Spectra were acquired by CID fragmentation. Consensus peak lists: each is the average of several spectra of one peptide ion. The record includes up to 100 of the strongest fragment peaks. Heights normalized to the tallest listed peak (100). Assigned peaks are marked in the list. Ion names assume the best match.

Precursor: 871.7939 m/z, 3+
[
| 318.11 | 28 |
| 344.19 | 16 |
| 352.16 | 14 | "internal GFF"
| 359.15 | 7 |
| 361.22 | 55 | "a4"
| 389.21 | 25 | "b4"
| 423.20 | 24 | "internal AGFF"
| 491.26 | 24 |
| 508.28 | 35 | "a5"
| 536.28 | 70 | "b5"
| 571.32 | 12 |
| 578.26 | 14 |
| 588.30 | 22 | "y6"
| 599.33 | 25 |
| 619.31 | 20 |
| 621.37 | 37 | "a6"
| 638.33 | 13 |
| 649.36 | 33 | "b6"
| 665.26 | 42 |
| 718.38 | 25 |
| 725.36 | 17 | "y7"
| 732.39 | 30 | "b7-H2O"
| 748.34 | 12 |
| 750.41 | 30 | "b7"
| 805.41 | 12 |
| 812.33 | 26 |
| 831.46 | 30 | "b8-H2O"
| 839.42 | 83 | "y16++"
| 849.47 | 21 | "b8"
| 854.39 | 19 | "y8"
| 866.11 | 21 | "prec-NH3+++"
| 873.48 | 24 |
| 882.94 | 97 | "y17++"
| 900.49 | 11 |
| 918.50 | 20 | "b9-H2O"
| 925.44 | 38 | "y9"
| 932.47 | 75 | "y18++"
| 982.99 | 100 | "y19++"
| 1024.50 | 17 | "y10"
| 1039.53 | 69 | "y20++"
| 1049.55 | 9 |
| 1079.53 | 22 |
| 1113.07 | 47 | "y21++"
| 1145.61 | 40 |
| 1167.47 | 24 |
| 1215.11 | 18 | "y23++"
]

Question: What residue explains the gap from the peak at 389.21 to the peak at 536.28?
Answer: The step is 147.07; phenylalanine (F) has residue mass 147.07 and matches it.

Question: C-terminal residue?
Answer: Lysine [K].

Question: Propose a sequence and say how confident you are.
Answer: IAGFFLTVSPDSIQLVAEHAAANNK (99%)